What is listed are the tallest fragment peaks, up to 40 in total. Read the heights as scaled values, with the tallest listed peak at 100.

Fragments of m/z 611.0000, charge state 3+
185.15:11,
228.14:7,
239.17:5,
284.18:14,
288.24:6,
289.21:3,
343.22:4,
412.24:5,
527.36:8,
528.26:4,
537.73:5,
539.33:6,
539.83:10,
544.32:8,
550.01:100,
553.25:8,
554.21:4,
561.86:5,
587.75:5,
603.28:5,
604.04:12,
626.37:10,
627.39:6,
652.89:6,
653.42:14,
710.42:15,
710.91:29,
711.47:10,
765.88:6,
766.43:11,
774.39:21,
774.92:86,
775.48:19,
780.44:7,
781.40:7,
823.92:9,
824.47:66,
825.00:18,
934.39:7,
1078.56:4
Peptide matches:
#1 ALVQDVKPTVNINYEK - 99%
Mods: none; Error: -5.8 ppm; Intensity explained: 40%; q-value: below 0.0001; Precursor neutral mass: 1829.978 Da; Order taken from the database: A1-L2, P8-V10, N11-I12, N13-K16
What each peak is:
185.15:11 b2,
228.14:7 unassigned,
239.17:5 unassigned,
284.18:14 b3,
288.24:6 unassigned,
289.21:3 unassigned,
343.22:4 unassigned,
412.24:5 b4,
527.36:8 b5,
528.26:4 b5+i,
537.73:5 unassigned,
539.33:6 y9^2,
539.83:10 unassigned,
544.32:8 unassigned,
550.01:100 y14^3,
553.25:8 y4,
554.21:4 y4+i,
561.86:5 unassigned,
587.75:5 unassigned,
603.28:5 y10^2,
604.04:12 unassigned,
626.37:10 b6,
627.39:6 unassigned,
652.89:6 y11^2,
653.42:14 unassigned,
710.42:15 y12^2,
710.91:29 unassigned,
711.47:10 unassigned,
765.88:6 unassigned,
766.43:11 unassigned,
774.39:21 y13^2,
774.92:86 unassigned,
775.48:19 unassigned,
780.44:7 y6,
781.40:7 unassigned,
823.92:9 y14^2,
824.47:66 unassigned,
825.00:18 unassigned,
934.39:7 unassigned,
1078.56:4 unassigned

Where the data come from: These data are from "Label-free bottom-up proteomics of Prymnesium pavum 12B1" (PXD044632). The sample was prepared from Prymnesium parvum. Recorded for this sample: strain: 12B1; material: lyophilized cell pellet; extract: tryptic peptides (urea/SDS lysate). Peptides were produced with trypsin as the protease. Data were collected with CID fragmentation on Orbitrap Fusion. Fragment m/z values are accurate only to about 0.5.